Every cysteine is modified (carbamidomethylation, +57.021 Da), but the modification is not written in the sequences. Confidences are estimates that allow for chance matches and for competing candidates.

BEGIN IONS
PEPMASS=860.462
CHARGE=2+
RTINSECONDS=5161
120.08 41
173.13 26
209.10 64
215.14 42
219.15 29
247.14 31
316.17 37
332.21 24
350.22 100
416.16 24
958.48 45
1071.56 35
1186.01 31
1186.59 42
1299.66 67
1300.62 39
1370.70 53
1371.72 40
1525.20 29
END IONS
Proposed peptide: VLHALDLFEELQHR
Confidence: 90%
Runners-up: n/a
Formula: C78H122N22O22
Cleavages seen: 5 of 13
From protein: Septation ring formation regulator EzrA (ezrA, Q97RK0)
Protein positions: 146-159
Protein's organism: Streptococcus pneumoniae
Residues whose order the peaks leave open: V1-H3, F8-R14
Matched peaks:
958.48 y7
1071.56 y8
1186.59 y9
1299.66 y10
1370.70 y11
350.22 b3
332.21 b3-H2O
209.10 int. HA
120.08 imm(F)

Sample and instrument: Species: Streptococcus pneumoniae TIGR4. The study checks for ribosomal protein bL27 and its N-terminal processing in purified 70S ribosomes of Streptococcus pneumoniae. Ribosomes from wild-type TIGR4 are compared with those from a TIGR4 mutant lacking the Prp protease, one run each. Conditions of this sample: strain: TIGR4; material: purified 70S ribosome; genotype: wild type; extract: in-gel trypsin digest, three gel slices. Protease: trypsin. Which instrument? Q Exactive HF.